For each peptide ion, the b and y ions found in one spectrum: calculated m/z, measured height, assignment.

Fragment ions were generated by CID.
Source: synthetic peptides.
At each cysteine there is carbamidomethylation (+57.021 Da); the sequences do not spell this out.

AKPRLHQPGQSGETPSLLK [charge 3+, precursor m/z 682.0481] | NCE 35
#1 200.14|7 [b2]
#2 227.15|2 [b4 2+]
#3 230.66|1 [y4 2+]
#4 260.20|20 [y2]
#5 279.19|7 [y5 2+]
#6 297.19|5 [b3]
#7 329.71|6 [y6 2+]
#8 352.22|20 [b6 2+]
#9 373.28|10 [y3]
#10 394.23|35 [y7 2+]
#11 416.25|184 [b7 2+]
#12 453.29|14 [b4]
#13 460.31|6 [y4]
#14 464.78|18 [b8 2+]
#15 466.26|7 [y9 2+]
#16 493.29|43 [b9 2+]
#17 530.29|10 [y10 2+]
#18 557.32|256 [b10 2+]
#19 557.37|256 [y5]
#20 558.80|38 [y11 2+]
#21 566.38|31 [b5]
#22 600.83|94 [b11 2+]
#23 607.32|458 [y12 2+]
#24 629.34|55 [b12 2+]
#25 658.41|122 [y6]
#26 671.35|72 [y13 2+]
#27 693.87|26 [b13 2+]
#28 703.44|203 [b6]
#29 739.88|42 [y14 2+]
#30 744.39|43 [b14 2+]
#31 787.46|42 [y7]
#32 792.92|4 [b15 2+]
#33 796.43|26 [y15 2+]
#34 831.49|452 [b7]
#35 836.43|62 [b16 2+]
#36 844.48|142 [y8]
#37 874.48|20 [y16 2+]
#38 923.00|1000 [y17 2+]
#39 928.55|11 [b8]
#40 931.51|199 [y9]
#41 949.52|224 [b18 2+]
#42 985.57|13 [b9]
#43 1059.57|30 [y10]
#44 1113.63|3 [b10]
#45 1116.59|39 [y11]
#46 1213.64|186 [y12]
#47 1341.70|3 [y13]

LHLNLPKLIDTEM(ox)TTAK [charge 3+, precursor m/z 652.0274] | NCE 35
#1 218.15|3 [y2]
#2 251.15|208 [b2]
#3 284.14|3 [y5 2+]
#4 296.18|2 [b5 2+]
#5 319.20|6 [y3]
#6 348.67|4 [y6 2+]
#7 364.23|97 [b3]
#8 408.76|19 [b7 2+]
#9 420.25|6 [y4]
#10 456.70|30 [y8 2+]
#11 465.30|73 [b8 2+]
#12 478.28|26 [b4]
#13 513.24|16 [y9 2+]
#14 521.84|52 [b9 2+]
#15 567.28|40 [y5]
#16 569.79|23 [y10 2+]
#17 579.36|113 [b10 2+]
#18 591.36|106 [b5]
#19 629.88|19 [b11 2+]
#20 682.36|94 [y12 2+]
#21 688.41|13 [b6]
#22 694.40|8 [b12 2+]
#23 696.32|34 [y6]
#24 738.90|35 [y13 2+]
#25 767.92|6 [b13 2+]
#26 795.92|296 [y14 2+]
#27 797.37|162 [y7]
#28 816.51|32 [b7]
#29 818.44|8 [b14 2+]
#30 852.47|1000 [y15 2+]
#31 868.97|10 [b15 2+]
#32 904.48|18 [b16 2+]
#33 912.40|191 [y8]
#34 921.00|13 [y16 2+]
#35 929.59|17 [b8]
#36 1025.48|82 [y9]
#37 1042.68|6 [b9]
#38 1138.57|32 [y10]
#39 1157.70|7 [b10]
#40 1258.75|1 [b11]
#41 1266.66|3 [y11]
#42 1363.71|9 [y12]
#43 1387.79|1 [b12]

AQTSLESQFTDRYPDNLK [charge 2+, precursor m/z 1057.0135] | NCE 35
#1 301.15|3 [b3]
#2 374.24|206 [y3]
#3 388.18|4 [b4]
#4 489.27|35 [y4]
#5 501.27|30 [b5]
#6 561.28|18 [y9 2+]
#7 586.32|300 [y5]
#8 630.31|65 [b6]
#9 717.34|27 [b7]
#10 742.36|129 [y12 2+]
#11 749.38|163 [y6]
#12 764.36|29 [b13 2+]
#13 806.88|53 [y13 2+]
#14 845.40|90 [b8]
#15 863.43|119 [y14 2+]
#16 870.40|53 [b15 2+]
#17 905.48|1000 [y7]
#18 906.94|420 [y15 2+]
#19 927.42|122 [b16 2+]
#20 957.47|455 [y16 2+]
#21 983.96|126 [b17 2+]
#22 992.47|190 [b9]
#23 1020.51|243 [y8]
#24 1021.49|206 [y17 2+]
#25 1093.52|18 [b10]
#26 1121.56|294 [y9]
#27 1208.54|229 [b11]
#28 1268.63|344 [y10]
#29 1364.64|284 [b12]
#30 1396.69|114 [y11]
#31 1483.72|399 [y12]
#32 1527.71|601 [b13]
#33 1612.76|148 [y13]
#34 1624.76|13 [b14]
#35 1725.84|29 [y14]
#36 1739.79|490 [b15]
#37 1812.88|34 [y15]
#38 1853.83|74 [b16]
#39 1913.92|37 [y16]
#40 1966.91|36 [b17]

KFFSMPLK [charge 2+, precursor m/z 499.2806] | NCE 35
#1 147.11|20 [y1]
#2 260.20|19 [y2]
#3 276.17|49 [b2]
#4 321.16|1 [b5 2+]
#5 357.25|120 [y3]
#6 369.69|7 [b6 2+]
#7 423.24|18 [b3]
#8 426.23|5 [b7 2+]
#9 435.23|6 [y7 2+]
#10 488.29|26 [y4]
#11 510.27|6 [b4]
#12 575.32|125 [y5]
#13 641.31|92 [b5]
#14 722.39|603 [y6]
#15 738.36|13 [b6]
#16 851.45|171 [b7]
#17 869.46|1000 [y7]